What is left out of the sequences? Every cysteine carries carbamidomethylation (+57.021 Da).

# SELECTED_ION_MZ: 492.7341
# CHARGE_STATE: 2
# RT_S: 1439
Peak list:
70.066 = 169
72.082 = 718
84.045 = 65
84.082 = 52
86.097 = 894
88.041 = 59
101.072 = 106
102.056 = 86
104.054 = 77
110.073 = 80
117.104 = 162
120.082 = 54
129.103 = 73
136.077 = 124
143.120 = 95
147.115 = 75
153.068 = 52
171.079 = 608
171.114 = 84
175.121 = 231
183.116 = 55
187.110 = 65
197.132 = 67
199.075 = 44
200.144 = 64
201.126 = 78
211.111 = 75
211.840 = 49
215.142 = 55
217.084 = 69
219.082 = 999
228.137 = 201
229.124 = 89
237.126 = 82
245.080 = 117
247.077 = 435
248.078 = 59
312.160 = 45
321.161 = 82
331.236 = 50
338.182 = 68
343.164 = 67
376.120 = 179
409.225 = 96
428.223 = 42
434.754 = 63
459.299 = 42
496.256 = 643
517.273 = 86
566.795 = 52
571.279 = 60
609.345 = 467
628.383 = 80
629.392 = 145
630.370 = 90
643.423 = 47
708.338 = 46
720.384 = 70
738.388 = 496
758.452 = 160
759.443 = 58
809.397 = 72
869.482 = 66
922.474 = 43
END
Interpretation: DMEISAYR
Probability: 99%
PTMs: none; Chemical formula: C41H65N11O15S; Precursor mass error: +15.6 ppm; Matched intensity: 53%; Bond coverage: 6 of 7; Measured neutral mass: 983.454 Da; Termini: one end was not made by the enzyme
Peak identities:
ion	m/z
a2	219.08
L/I immonium	86.10
y4	496.26
y6	738.39
y5	609.35
b2	247.08
y1	175.12
b3	376.12
Y immonium	136.08
y3	409.23
E immonium	102.06
y2-NH3	321.16
int(IS)	201.13
M immonium	104.05
y6-H2O	720.38
y2	338.18
E-H2O immonium	84.05
a1	88.04
int(IS-H2O)	183.12

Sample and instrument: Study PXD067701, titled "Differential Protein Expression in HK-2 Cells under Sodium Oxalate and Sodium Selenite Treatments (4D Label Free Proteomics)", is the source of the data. Origin (species): Homo sapiens. Recorded for this sample: strain: HK-2; material: cells. The digesting enzyme was trypsin. The peptide ions were fragmented by HCD; the mass spectrometer was Q Exactive.